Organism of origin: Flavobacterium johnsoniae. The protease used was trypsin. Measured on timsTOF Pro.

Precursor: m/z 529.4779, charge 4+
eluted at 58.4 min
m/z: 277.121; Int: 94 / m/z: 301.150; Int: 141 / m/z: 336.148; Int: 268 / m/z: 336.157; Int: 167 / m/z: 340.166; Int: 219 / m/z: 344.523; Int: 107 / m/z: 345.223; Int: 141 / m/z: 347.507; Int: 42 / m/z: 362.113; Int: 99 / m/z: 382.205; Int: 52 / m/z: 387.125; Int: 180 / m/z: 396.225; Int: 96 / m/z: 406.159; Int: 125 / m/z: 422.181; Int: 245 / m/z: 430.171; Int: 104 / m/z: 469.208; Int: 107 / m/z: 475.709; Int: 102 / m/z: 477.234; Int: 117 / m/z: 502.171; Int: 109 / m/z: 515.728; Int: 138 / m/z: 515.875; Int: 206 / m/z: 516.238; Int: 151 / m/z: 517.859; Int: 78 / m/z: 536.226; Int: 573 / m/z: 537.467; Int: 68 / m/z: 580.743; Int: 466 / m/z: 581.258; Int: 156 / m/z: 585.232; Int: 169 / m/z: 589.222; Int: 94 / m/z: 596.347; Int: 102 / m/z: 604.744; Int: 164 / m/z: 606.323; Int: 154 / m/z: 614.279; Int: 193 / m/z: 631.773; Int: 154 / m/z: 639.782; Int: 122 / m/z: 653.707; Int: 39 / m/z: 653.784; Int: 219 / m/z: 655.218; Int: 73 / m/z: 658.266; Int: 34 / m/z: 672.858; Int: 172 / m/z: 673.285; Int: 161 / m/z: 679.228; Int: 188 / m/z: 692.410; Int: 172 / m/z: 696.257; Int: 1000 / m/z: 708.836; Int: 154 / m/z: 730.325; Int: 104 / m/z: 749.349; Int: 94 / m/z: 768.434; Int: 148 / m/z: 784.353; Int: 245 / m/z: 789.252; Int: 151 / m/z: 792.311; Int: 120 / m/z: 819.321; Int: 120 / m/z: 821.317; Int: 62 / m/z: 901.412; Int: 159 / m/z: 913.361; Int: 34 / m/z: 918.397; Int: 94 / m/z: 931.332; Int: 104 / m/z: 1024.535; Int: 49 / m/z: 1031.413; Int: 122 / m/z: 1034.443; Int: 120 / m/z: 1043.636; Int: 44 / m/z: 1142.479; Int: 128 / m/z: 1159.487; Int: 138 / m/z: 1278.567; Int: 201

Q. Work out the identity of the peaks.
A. {"362.11": "internal C(cam)NS", "406.16": "internal EEF", "422.18": "y3", "430.17": "internal EYH", "515.73": "b8^2+", "536.23": "b4", "653.78": "b10^2+", "673.29": "b5", "679.23": "y5-NH3", "696.26": "y5", "792.31": "y6-NH3", "901.41": "b7", "1142.48": "b9-NH3", "1159.49": "b9"}

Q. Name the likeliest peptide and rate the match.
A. KDEYHEVEEFIC(cam)NSC(cam)R, 99%

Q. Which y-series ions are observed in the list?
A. y3 and y5.

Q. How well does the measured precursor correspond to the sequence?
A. The theoretical value, m/z 529.4781, yields a relative error of -0.4 ppm.

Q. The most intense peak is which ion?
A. Ion y5 is the peak at m/z 696.257: the last 5 residues (CNSCR), charge 1+.

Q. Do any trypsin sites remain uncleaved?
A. Yes; the enzyme missed 1, after K1.